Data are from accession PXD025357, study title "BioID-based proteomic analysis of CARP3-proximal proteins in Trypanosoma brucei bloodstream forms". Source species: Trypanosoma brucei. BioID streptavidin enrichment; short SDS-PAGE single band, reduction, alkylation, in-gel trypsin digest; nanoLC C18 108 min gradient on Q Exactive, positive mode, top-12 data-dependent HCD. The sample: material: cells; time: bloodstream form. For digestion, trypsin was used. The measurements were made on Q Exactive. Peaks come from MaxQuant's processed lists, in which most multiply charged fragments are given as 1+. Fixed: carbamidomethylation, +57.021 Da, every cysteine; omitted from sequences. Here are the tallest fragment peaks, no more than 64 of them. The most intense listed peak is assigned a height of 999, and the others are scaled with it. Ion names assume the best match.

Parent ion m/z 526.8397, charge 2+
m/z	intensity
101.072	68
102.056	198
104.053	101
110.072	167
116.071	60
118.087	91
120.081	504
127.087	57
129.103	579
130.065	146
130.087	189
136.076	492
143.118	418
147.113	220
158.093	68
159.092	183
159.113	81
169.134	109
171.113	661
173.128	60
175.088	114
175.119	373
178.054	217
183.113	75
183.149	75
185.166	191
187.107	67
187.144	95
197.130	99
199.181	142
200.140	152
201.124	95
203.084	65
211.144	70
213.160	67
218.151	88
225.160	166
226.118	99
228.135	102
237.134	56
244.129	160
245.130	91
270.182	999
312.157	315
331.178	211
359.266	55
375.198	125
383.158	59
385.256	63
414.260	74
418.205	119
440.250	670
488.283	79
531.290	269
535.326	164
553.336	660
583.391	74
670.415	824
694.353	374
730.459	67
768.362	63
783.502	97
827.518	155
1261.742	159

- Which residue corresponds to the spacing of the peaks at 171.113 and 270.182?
  The spacing of 99.069 matches valine (V), whose residue mass is 99.068.

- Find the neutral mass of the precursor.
  1051.665 Da, found by subtracting 1.00728 from the m/z and multiplying the difference by 2.

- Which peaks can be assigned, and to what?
  118.087: y1 +V; 359.266: y3 +KI; 670.415: y6 +PVD; 783.502: y7 +L; 171.113: b2 +GI; 270.182: b3 +V; 213.160: y2-H2O; 143.118: a2; 312.157: int. PVD; 440.250: int. PVDK; 553.336: int. PVDKI

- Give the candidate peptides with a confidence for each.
  GIVLPVDKIV
Probability: 0.95